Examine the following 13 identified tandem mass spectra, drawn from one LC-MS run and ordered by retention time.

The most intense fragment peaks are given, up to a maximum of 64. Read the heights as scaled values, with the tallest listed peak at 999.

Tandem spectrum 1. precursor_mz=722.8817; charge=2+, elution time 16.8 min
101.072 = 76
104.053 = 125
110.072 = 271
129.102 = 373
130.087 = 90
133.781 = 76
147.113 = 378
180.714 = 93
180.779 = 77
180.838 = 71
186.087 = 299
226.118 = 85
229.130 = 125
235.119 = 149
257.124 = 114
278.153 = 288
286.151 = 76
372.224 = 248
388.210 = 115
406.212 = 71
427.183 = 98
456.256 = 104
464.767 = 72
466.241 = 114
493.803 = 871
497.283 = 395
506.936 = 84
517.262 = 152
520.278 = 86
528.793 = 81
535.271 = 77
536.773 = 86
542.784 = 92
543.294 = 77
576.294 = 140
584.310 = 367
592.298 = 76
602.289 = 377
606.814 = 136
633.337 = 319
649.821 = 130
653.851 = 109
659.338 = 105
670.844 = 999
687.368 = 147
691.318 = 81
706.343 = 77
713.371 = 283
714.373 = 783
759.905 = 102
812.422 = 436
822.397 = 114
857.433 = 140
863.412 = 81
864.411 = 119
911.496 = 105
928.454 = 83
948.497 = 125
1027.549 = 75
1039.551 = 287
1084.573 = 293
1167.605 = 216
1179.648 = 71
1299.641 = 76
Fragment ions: 101.072 [imm(Q)], 104.053 [imm(M)], 129.102 [y1-H2O], 130.087 [y1-NH3], 147.113 [y1], 278.153 [y2], 406.212 [y3], 456.256 [b8²⁺], 497.283 [b4], 520.278 [b9²⁺], 584.310 [b5], 633.337 [y5], 649.821 [b11²⁺], 714.373 [p-NH3²⁺], 812.422 [b7], 911.496 [b8], 948.497 [y8], 1039.551 [b9], 1167.605 [b10]
Best candidate: RKPDSIDVQQMK (prob. 99%)
PTMs: none
Error: -1.1 ppm
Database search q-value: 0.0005

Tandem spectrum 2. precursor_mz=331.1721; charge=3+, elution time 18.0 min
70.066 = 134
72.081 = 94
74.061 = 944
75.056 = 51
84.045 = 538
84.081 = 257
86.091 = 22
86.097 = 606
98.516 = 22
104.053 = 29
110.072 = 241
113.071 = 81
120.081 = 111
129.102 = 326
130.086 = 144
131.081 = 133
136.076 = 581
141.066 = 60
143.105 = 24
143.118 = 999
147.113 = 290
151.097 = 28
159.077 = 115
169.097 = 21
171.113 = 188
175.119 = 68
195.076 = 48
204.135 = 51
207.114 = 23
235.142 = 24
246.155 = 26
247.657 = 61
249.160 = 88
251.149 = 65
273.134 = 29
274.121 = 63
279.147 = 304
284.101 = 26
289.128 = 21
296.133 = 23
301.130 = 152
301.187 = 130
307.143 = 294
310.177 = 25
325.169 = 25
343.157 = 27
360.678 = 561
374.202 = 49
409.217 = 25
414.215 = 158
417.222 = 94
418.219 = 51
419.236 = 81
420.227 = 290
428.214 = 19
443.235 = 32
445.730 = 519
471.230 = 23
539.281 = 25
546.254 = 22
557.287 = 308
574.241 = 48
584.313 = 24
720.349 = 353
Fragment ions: 74.061 [y1²⁺], 84.081 [imm(K-NH3)], 86.097 [imm(L/I)], 110.072 [imm(H)], 129.102 [y1-H2O], 130.086 [y1-NH3], 131.081 [a2], 136.076 [imm(Y)], 141.066 [b2-H2O], 143.118 [int(GI-CO)], 147.113 [y1], 159.077 [b2], 171.113 [int(GI)], 251.149 [int(HL)], 273.134 [int(YH-CO)], 274.121 [int(LC(cam))], 279.147 [y4²⁺], 301.130 [int(YH)], 307.143 [y2], 325.169 [p-H2O³⁺], 360.678 [y5²⁺], 414.215 [int(IYH)], 417.222 [y6²⁺], 420.227 [y3], 445.730 [y7²⁺], 557.287 [y4], 574.241 [int(YHLC(cam))], 720.349 [y5]
Best candidate: TGIYHLC(cam)K (prob. 99%)
PTMs: carbamidomethylation on C7
Error: -1.2 ppm
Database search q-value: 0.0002

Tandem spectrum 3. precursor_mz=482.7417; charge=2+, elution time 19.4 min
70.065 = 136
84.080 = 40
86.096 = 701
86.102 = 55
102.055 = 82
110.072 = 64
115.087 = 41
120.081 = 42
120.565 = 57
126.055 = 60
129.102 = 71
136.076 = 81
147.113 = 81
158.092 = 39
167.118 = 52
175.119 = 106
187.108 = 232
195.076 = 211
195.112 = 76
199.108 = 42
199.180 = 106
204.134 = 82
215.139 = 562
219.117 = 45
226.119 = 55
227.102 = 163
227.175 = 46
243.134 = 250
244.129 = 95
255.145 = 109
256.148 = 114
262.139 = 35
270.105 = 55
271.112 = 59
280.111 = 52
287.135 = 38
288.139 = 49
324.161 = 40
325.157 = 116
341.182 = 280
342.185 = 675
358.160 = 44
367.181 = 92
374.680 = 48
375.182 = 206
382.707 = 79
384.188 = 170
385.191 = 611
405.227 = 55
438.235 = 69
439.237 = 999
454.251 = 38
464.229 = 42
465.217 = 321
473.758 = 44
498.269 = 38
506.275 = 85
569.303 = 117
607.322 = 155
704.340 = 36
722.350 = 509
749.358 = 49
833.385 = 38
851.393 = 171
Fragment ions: 86.096 [imm(L/I)], 102.055 [imm(E)], 158.092 [y1-NH3], 175.119 [y1], 215.139 [a2], 243.134 [b2], 358.160 [b3], 405.227 [y3], 506.275 [y4], 607.322 [y5], 704.340 [y6-H2O], 722.350 [y6], 833.385 [y7-H2O], 851.393 [y7]
Best candidate: LEDTTMVR (prob. 99%)
PTMs: none
Error: -0.7 ppm
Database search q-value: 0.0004

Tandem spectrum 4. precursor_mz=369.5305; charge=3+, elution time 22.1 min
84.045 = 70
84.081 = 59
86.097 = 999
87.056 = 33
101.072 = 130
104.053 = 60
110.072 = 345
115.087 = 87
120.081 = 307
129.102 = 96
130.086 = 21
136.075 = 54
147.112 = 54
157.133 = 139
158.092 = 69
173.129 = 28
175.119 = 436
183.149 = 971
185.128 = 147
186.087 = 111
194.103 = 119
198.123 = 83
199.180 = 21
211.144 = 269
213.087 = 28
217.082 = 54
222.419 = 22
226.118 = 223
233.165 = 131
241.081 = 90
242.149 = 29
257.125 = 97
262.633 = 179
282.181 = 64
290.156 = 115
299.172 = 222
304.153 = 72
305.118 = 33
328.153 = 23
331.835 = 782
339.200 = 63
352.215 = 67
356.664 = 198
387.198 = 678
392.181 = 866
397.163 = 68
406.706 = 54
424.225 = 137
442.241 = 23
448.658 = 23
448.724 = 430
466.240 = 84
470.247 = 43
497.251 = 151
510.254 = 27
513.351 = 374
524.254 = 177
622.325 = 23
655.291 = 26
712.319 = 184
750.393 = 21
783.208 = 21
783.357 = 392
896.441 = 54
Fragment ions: 86.097 [imm(L/I)], 104.053 [imm(M)], 110.072 [imm(H)], 157.133 [int(IA-CO)], 158.092 [y1-NH3], 175.119 [y1], 183.149 [a2], 185.128 [int(IA)], 194.103 [y3²⁺], 211.144 [b2], 213.087 [int(PD)], 242.149 [int(IAG)], 262.633 [y4²⁺], 282.181 [int(PIA)], 328.153 [y5²⁺], 331.835 [y9³⁺], 339.200 [int(PIAG)], 356.664 [y6²⁺], 387.198 [y3], 392.181 [y7²⁺], 397.163 [int(AGMH)], 448.724 [y8²⁺], 470.247 [int(PIAGM)], 497.251 [y9²⁺], 524.254 [y4], 655.291 [y5], 712.319 [y6], 783.357 [y7], 896.441 [y8]
Best candidate: LPIAGMHPDR (prob. 99%)
PTMs: none
Error: -0.5 ppm
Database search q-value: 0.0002

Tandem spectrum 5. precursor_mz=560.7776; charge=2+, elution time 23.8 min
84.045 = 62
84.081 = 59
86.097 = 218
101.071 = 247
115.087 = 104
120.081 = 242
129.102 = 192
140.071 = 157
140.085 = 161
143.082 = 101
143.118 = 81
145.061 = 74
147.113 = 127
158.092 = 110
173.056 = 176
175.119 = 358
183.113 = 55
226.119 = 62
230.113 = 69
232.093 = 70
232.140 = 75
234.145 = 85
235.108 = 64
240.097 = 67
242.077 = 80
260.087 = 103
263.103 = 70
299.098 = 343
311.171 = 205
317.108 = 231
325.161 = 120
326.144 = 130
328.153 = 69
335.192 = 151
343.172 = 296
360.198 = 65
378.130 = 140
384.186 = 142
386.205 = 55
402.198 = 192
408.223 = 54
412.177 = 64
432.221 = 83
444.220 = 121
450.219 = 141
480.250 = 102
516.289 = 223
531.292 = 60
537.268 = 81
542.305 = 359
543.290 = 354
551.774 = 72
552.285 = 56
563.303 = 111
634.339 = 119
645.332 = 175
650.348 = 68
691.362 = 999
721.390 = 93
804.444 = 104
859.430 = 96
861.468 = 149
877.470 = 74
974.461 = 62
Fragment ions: 84.081 [imm(K-NH3)], 86.097 [imm(L/I)], 129.102 [y1-H2O], 145.061 [a2], 147.113 [y1], 173.056 [b2], 232.093 [a3], 234.145 [y2], 242.077 [b3-H2O], 260.087 [b3], 299.098 [b4-H2O], 317.108 [b4], 335.192 [y3], 450.219 [y4], 551.774 [p-H2O²⁺], 563.303 [y5], 634.339 [y6], 691.362 [y7], 804.444 [y8], 861.468 [y9]
Best candidate: DGSGIGAIDTSK (prob. 99%)
PTMs: none
Error: -0.1 ppm
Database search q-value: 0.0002

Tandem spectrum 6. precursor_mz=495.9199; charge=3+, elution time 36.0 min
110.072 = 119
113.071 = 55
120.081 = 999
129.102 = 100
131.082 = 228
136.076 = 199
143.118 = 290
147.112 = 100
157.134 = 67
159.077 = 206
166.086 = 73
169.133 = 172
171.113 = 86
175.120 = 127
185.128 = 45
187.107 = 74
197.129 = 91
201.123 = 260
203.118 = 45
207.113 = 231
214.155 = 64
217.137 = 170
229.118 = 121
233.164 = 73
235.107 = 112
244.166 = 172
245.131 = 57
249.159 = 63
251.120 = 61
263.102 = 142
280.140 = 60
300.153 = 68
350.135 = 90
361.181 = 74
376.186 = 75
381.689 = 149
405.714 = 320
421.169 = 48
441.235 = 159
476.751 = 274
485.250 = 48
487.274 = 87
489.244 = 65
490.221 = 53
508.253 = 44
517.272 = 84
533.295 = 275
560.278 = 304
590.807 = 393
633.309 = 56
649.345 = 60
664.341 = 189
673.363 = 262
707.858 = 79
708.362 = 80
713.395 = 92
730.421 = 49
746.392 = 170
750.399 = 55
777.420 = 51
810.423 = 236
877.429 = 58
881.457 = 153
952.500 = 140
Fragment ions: 110.072 [imm(H)], 120.081 [imm(F)], 131.082 [a2], 157.134 [int(IA-CO)], 159.077 [b2], 175.120 [y1], 185.128 [int(IA)], 201.123 [int(DI-CO)], 207.113 [int(SF-CO)], 229.118 [int(DI)], 235.107 [int(SF)], 263.102 [int(FD)], 280.140 [int(AAH)], 300.153 [int(DIA)], 350.135 [int(SFD)], 361.181 [y3], 376.186 [int(FDI)], 405.714 [y7²⁺], 421.169 [b4], 441.235 [y8²⁺], 476.751 [y9²⁺], 489.244 [y4], 533.295 [y10²⁺], 560.278 [y5], 590.807 [y11²⁺], 664.341 [y12²⁺], 673.363 [y6], 707.858 [y13²⁺], 708.362 [y13²⁺ M+1], 810.423 [y7], 881.457 [y8], 952.500 [y9]
Best candidate: ASFDIAAHLAQGER (prob. 99%)
PTMs: none
Error: +0.5 ppm
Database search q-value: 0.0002

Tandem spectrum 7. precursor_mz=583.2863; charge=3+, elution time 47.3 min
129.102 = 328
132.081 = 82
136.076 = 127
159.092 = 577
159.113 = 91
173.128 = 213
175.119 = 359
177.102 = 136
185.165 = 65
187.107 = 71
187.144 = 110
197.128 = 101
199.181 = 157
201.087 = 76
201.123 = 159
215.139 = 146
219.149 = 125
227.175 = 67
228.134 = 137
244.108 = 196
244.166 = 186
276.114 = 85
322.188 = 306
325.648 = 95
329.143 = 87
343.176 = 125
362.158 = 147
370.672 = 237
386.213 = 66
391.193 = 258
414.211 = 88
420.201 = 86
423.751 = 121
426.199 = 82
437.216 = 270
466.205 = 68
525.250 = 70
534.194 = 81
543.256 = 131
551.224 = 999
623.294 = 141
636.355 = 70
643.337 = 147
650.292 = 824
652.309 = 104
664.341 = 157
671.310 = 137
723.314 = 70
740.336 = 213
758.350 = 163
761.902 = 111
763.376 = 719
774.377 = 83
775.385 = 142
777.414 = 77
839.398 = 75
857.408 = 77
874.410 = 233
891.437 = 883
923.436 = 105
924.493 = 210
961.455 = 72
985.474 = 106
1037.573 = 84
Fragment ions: 159.092 [imm(W)], 159.113 [int(SV-CO)], 175.119 [y1], 187.107 [int(SV)], 201.087 [int(AE)], 228.134 [int(VQ)], 244.108 [b2], 276.114 [y4²⁺], 325.648 [y5²⁺], 329.143 [int(AEQ)], 343.176 [b3], 391.193 [y3], 414.211 [b4], 437.216 [y7-H2O²⁺], 525.250 [b5-H2O], 534.194 [y4-NH3], 543.256 [b5], 551.224 [y4], 650.292 [y5], 671.310 [b6], 740.336 [b7-H2O], 758.350 [b7], 763.376 [y6], 839.398 [b8-H2O], 857.408 [b8], 874.410 [y7-NH3], 891.437 [y7], 985.474 [b9]
Best candidate: WGVAEQSVQLVC(cam)SER (prob. 98%)
PTMs: carbamidomethylation on C12
Error: +0.7 ppm
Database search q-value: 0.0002

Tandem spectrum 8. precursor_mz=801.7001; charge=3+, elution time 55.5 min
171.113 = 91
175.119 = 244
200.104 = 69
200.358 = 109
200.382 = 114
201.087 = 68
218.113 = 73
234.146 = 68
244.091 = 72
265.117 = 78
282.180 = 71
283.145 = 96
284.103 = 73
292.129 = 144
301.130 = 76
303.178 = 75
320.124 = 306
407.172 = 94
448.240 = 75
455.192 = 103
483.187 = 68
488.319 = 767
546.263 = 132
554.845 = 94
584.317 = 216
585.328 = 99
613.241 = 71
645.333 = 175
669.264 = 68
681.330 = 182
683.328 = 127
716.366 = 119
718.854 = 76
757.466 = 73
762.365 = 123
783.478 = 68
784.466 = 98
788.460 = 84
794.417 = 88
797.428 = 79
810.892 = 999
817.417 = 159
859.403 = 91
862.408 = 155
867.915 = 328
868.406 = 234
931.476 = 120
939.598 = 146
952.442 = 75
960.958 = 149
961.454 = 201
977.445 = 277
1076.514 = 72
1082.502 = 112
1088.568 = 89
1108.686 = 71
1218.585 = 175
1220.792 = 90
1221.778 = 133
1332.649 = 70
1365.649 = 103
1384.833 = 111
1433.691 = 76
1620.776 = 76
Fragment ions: 175.119 [y1], 292.129 [a3], 301.130 [int(WN)], 303.178 [y2], 320.124 [b3], 455.192 [a4], 483.187 [b4], 669.264 [b5], 681.330 [y5], 683.328 [y11²⁺], 718.854 [y12²⁺], 762.365 [y13²⁺], 794.417 [y6], 810.892 [y14²⁺], 859.403 [y15-NH3²⁺], 867.915 [y15²⁺], 931.476 [y7], 952.442 [y16-NH3²⁺], 960.958 [y16²⁺], 961.454 [y16²⁺ M+1], 1218.585 [y10], 1365.649 [y11], 1620.776 [y14]
Best candidate: GDFYWNPSAFGTEHITNYQR (prob. 99%)
PTMs: none
Error: +2.9 ppm
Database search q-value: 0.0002
Likely co-fragmented peptide: AVTDENWNIIDVSK/2 at m/z 802.40, with 171.113 [b2], 234.146 [y2], 448.240 [y4], 1088.568 [y9], 1332.649 [y11], 1433.691 [y12]

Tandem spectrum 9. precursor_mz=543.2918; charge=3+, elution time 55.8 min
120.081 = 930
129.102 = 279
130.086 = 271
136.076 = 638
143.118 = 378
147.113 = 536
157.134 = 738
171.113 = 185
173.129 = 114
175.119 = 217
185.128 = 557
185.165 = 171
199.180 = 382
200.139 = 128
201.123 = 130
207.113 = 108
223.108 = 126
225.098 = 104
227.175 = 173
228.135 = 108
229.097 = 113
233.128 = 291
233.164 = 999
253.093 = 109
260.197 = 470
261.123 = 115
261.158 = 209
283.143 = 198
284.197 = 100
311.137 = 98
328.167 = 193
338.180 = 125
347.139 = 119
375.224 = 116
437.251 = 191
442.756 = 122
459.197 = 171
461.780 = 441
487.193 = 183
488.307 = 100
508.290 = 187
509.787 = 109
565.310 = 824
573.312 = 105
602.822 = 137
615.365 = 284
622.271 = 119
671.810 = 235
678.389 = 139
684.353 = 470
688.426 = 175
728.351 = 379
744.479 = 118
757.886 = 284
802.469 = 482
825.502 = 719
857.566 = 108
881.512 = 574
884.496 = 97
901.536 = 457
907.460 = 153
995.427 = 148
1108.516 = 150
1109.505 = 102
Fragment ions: 120.081 [imm(F)], 129.102 [y1-H2O], 130.086 [y1-NH3], 136.076 [imm(Y)], 147.113 [y1], 233.164 [a2], 260.197 [y2], 261.158 [b2], 487.193 [int(YADH)], 509.787 [y8²⁺], 602.822 [y10²⁺], 684.353 [y11²⁺], 757.886 [y12²⁺], 881.512 [y7]
Best candidate: IFYADHPFTYLIK (prob. 99%)
PTMs: none
Error: +5.5 ppm
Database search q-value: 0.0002

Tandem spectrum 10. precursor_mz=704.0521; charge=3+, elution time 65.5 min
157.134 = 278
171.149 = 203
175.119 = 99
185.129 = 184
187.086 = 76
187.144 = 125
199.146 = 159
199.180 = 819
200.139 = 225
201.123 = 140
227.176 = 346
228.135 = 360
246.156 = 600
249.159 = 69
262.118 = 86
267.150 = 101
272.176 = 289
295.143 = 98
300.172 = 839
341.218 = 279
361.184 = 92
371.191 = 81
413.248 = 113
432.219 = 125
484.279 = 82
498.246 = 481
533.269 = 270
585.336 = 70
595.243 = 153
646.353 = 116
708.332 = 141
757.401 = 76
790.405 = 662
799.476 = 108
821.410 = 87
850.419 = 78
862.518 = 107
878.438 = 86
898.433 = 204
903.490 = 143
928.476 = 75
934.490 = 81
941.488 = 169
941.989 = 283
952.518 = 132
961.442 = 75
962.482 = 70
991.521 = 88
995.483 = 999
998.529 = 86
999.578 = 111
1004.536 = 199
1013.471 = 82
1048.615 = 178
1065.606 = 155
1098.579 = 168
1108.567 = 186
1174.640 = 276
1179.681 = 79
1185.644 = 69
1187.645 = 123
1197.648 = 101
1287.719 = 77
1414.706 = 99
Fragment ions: 157.134 [a2], 185.129 [b2], 371.191 [b4], 484.279 [b5], 585.336 [y5], 757.401 [y14²⁺], 799.476 [y7], 999.578 [y9], 1185.644 [y11], 1414.706 [y13]
Best candidate: ALADLIVNDGESLTLTTHVK (prob. 90%)
PTMs: none
Error: +1.3 ppm
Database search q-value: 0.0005

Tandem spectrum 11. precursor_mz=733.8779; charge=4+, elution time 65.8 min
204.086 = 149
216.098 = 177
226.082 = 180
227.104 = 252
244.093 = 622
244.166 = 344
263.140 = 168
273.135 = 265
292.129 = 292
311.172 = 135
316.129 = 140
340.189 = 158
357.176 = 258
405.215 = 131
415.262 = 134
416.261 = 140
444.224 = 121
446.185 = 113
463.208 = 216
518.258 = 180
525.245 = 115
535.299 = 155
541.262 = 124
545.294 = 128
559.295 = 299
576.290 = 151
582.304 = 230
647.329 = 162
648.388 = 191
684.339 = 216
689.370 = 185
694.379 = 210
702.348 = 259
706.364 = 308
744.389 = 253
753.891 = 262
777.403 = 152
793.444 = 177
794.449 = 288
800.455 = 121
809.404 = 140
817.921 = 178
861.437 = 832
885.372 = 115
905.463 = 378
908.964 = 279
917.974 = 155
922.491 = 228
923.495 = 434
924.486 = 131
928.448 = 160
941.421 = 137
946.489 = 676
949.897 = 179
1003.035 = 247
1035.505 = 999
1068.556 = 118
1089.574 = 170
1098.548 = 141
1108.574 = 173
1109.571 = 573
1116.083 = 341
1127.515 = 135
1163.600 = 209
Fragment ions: 216.098 [int(SQ)], 227.104 [int(PE)], 292.129 [int(SGF)], 340.189 [int(LPE)], 357.176 [b4], 446.185 [y3-NH3], 463.208 [y3], 518.258 [y9²⁺], 576.290 [y4], 582.304 [y10²⁺], 647.329 [y5], 684.339 [b7-H2O], 689.370 [y12²⁺], 702.348 [b7], 744.389 [y20³⁺], 753.891 [y13²⁺], 809.404 [y14-NH3²⁺], 817.921 [y14²⁺], 861.437 [y15²⁺], 908.964 [y16-H2O²⁺], 917.974 [y16²⁺], 928.448 [b9], 946.489 [y17²⁺], 1003.035 [y18²⁺], 1035.505 [y9], 1098.548 [b11], 1116.083 [y20²⁺], 1163.600 [y10]
Best candidate: VAEGMTLPELGISQETIKPSGFAIQC(cam)R (prob. 99%)
PTMs: carbamidomethylation on C26
Error: -0.3 ppm
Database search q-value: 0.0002

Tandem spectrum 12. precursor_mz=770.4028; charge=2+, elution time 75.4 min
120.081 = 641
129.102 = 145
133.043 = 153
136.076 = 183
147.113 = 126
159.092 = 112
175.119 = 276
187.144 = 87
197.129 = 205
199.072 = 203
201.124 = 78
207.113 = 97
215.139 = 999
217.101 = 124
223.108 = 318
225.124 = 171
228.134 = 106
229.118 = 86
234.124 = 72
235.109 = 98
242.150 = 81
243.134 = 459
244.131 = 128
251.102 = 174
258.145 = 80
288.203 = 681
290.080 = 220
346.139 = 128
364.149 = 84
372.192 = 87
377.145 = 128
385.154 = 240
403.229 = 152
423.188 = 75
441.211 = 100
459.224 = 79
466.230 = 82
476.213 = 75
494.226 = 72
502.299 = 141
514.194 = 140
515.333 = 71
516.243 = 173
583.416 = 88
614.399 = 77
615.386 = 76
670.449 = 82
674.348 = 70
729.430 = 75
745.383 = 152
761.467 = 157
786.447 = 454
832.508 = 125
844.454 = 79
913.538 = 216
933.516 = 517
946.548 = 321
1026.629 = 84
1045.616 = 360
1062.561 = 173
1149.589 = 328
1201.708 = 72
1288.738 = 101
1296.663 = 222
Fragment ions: 129.102 [y1-H2O], 133.043 [imm(C(cam))], 147.113 [y1], 197.129 [a2], 207.113 [b2-H2O], 225.124 [b2], 385.154 [b3], 514.194 [b4], 583.416 [y5], 670.449 [y6], 913.538 [y8], 1026.629 [y9]
Best candidate: (pyro)-QIC(cam)EINESPILLK (prob. 90%)
PTMs: cyclisation to pyroglutamate on the N-terminus and carbamidomethylation on C3
Error: -6.7 ppm
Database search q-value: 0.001

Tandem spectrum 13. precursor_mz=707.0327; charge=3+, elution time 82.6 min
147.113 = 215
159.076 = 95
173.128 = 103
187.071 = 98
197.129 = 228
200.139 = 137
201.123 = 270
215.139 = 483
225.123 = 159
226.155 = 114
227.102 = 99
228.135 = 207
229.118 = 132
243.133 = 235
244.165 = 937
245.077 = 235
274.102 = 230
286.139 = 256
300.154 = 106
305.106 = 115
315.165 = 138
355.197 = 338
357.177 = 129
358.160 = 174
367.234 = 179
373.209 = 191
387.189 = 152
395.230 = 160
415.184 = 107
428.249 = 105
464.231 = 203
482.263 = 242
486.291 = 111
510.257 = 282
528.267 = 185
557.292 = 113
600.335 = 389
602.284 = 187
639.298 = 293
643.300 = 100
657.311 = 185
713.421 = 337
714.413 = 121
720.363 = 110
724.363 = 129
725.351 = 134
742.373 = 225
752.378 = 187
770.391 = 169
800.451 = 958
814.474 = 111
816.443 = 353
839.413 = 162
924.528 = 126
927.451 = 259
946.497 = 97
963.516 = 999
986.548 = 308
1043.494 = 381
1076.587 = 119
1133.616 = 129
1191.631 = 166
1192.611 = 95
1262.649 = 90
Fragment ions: 147.113 [y1], 159.076 [int(SA)], 173.128 [int(LS-CO)], 187.071 [int(AD)], 200.139 [int(LN-CO)], 201.123 [int(LS)], 215.139 [a2], 225.123 [b2-H2O], 226.155 [y2-H2O], 227.102 [int(EP)], 228.135 [int(LN)], 229.118 [int(LD)], 243.133 [b2], 244.165 [y2], 245.077 [int(DE)], 274.102 [int(SAD)], 286.139 [int(GLD)], 300.154 [b3], 315.165 [int(SLN)], 355.197 [y3-H2O], 357.177 [int(NLE)], 358.160 [int(LDE)], 373.209 [y3], 387.189 [int(LSAD)], 395.230 [b4-H2O], 415.184 [int(GLDE)], 428.249 [int(SLNL)], 482.263 [y8²⁺], 486.291 [y4], 510.257 [b5-H2O], 528.267 [b5], 600.335 [y5], 639.298 [b6-H2O], 657.311 [b6], 713.421 [y6], 752.378 [b7-H2O], 770.391 [b7], 800.451 [y7], 839.413 [b8-H2O], 946.497 [y8-NH3], 963.516 [y8], 1043.494 [b10], 1076.587 [y9], 1191.631 [y10], 1262.649 [y11]
Best candidate: EIGLDELSADIYSLNLEPK (prob. 99%)
PTMs: none
Error: +1.4 ppm
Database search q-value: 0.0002

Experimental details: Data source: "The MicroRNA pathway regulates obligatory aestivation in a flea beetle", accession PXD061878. Sample: Psylliodes chrysocephalus. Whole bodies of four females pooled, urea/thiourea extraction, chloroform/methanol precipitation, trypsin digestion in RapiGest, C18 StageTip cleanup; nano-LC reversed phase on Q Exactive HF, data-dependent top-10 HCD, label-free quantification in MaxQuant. Experimental condition: material: whole body, adult females (pool of 4). The digesting enzyme was trypsin. Spectra were acquired by HCD fragmentation.